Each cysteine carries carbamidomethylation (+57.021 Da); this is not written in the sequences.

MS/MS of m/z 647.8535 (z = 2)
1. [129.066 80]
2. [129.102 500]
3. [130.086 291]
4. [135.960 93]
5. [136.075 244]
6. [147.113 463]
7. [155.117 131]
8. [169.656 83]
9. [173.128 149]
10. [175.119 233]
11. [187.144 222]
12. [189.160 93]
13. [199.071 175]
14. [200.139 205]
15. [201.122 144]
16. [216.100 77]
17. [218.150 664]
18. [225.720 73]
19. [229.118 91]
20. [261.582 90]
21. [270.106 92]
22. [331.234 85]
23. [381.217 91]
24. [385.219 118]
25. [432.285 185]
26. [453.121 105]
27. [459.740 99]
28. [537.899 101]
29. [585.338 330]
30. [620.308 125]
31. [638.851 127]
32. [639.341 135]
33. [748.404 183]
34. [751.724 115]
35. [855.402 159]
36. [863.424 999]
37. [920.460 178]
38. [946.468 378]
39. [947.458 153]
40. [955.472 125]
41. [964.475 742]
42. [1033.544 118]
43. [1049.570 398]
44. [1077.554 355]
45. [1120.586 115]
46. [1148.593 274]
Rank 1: RVESIYDTIAK
ID confidence: 99%
Alternative assignments: n/a
Molecular formula: C57H95N15O19
Theoretical neutral mass: 1293.6929 Da
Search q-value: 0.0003
Explained peaks: 147.11: y_1; 218.15: y_2; 331.23: y_3; 432.29: y_4; 385.22: b_3; 585.34: b_5; 748.40: b_6; 863.42: b_7; 964.48: b_8; 1077.55: b_9; 1148.59: b_10; 129.10: y_1-H2O; 130.09: y_1-NH3; 200.14: y_2-H2O; 201.12: y_2-NH3; 1120.59: y_10-H2O; 946.47: b_8-H2O; 947.46: b_8-NH3; 638.85: p-H2O++; 639.34: p-NH3++; 229.12: VE internal; 136.08: Imm-Y

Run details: The proteins underwent trypsin digestion. The spectra come from Q Exactive HF, and fragmentation was by HCD.